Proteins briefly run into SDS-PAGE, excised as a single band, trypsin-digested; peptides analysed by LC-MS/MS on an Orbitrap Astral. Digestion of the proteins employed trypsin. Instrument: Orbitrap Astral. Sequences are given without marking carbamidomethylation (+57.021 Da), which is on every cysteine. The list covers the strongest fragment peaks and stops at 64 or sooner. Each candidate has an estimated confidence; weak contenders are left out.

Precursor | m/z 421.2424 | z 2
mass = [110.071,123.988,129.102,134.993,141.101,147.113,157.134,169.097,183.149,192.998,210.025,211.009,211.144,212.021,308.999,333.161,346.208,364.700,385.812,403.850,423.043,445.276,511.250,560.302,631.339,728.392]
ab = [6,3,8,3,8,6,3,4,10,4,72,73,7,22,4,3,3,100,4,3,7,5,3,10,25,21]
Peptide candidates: {"LPADVQAK": 0.99}
Precursor mass error: -0.3 ppm | Bonds covered: 6 of 7 | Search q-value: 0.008 | Residues whose order the peaks leave open: Q6-A7
Assignments: y1 +K at 147.113, y3 +QA at 346.208, y4 +V at 445.276, y5 +D at 560.302, y6 +A at 631.339, y7 +P at 728.392, y7^2 at 364.700, b2 +LP at 211.144, y1-H2O at 129.102, a2 at 183.149, internal-PA-CO at 141.101, internal-PA at 169.097, internal-PADVQ at 511.250